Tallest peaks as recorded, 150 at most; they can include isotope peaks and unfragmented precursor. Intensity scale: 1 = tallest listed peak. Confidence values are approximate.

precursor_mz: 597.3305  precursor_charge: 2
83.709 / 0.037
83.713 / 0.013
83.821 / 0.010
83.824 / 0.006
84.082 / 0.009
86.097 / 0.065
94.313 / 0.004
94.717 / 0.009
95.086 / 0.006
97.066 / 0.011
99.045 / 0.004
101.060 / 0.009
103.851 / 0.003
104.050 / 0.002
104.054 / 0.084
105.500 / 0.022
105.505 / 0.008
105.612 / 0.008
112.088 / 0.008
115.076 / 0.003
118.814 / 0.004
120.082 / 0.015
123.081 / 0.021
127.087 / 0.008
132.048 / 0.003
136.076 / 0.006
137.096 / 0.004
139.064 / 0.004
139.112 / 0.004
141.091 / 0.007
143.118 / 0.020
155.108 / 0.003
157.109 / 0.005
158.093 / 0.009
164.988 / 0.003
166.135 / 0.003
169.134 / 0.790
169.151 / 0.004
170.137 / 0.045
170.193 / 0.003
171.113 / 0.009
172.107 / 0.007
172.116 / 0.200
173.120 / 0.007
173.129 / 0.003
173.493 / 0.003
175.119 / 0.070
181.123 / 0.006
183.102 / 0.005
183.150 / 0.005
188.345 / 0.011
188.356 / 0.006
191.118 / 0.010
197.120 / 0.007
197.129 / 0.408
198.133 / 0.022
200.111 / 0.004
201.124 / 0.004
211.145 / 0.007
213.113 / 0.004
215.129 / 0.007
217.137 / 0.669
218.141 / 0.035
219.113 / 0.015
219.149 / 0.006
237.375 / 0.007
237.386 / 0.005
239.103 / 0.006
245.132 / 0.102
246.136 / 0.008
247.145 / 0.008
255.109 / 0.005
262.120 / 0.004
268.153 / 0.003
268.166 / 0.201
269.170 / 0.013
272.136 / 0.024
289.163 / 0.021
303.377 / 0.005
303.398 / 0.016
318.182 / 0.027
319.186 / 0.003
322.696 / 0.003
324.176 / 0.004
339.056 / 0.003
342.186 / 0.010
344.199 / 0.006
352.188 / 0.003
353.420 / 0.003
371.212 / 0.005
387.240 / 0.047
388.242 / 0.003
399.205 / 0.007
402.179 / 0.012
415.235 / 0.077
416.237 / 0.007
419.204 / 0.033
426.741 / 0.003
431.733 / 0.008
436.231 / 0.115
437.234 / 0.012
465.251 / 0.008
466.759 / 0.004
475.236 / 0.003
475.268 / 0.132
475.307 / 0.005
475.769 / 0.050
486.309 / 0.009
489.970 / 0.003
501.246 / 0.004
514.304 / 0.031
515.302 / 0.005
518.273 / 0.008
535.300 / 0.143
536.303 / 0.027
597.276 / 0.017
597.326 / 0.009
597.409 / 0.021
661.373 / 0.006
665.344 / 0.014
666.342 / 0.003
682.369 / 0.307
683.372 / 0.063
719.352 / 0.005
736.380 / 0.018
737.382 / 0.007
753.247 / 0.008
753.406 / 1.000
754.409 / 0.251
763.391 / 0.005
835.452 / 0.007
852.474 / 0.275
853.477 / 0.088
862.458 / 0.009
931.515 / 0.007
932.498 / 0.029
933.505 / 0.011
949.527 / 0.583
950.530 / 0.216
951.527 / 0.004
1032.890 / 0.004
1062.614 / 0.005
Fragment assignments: 175.12 is y1, 289.16 is y2, 436.23 is y3, 535.30 is y4, 682.37 is y5, 753.41 is y6, 852.47 is y7, 426.74 is y7++, 949.53 is y8, 475.27 is y8++, 1062.61 is y9, 245.13 is b2, 342.19 is b3, 157.11 is y1-H2O, 158.09 is y1-NH3, 272.14 is y2-NH3, 419.20 is y3-NH3, 518.27 is y4-NH3, 665.34 is y5-NH3, 736.38 is y6-NH3, 835.45 is y7-NH3, 932.50 is y8-NH3, 466.76 is y8-NH3++, 324.18 is b3-H2O, 217.14 is a2, 597.33 is prec++, 143.12 is int(VA-CO), 169.13 is int(PV-CO), 171.11 is int(VA), 183.15 is int(IP-CO), 191.12 is int(AF-CO), 197.13 is int(PV), 211.15 is int(IP), 219.11 is int(AF), 219.15 is int(FV-CO), 247.15 is int(FV), 262.12 is int(FN), 268.17 is int(PVA), 318.18 is int(VAF), 415.24 is int(PVAF), 465.25 is int(AFVF), 514.30 is int(PVAFV), 661.37 is int(PVAFVF), 86.10 is imm. L/I, 104.05 is imm. M, 112.09 is imm. R-NH3, 120.08 is imm. F, 170.14 is int(PV-CO) 13C, 198.13 is int(PV) 13C, 218.14 is a2 13C, 246.14 is b2 13C, 269.17 is int(PVA) 13C, 319.19 is int(VAF) 13C, 416.24 is int(PVAF) 13C, 437.23 is y3 13C, 475.77 is y8++ 13C, 515.30 is int(PVAFV) 13C, 536.30 is y4 13C, 666.34 is y5-NH3 13C, 683.37 is y5 13C, 737.38 is y6-NH3 13C, 754.41 is y6 13C, 853.48 is y7 13C, 933.51 is y8-NH3 13C, 950.53 is y8 13C, 951.53 is y8 13C2
Possible peptides: {"MIPVAFVFNR": "confident, 99%"}
Formula: C57H88N14O12S; Explained intensity: 89%; Bond coverage: 9 of 9; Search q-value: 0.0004; Precursor neutral mass: 1192.646 Da; Order not fixed by the main ion series: none

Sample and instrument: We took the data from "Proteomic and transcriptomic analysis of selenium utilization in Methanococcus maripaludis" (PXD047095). Taxonomy: Methanococcus maripaludis. The study asks which genes and proteins of the methanogenic archaeon Methanococcus maripaludis respond to selenium supply. Five replicate cultures grown with selenite (culture 0) were serially passaged eight times in selenium-free medium (cultures 1 to 8), and the proteome and transcriptome of selenium-adequate and selenium-depleted cells were compared. Selenium sources and putative transporter mutants were further tested with a reporter strain. The sample: strain: JJ (DSM 2067); genome: CP026606; material: cells; medium: McSe medium. enzyme=trypsin. Mass spectrometer Q Exactive, fragmentation HCD.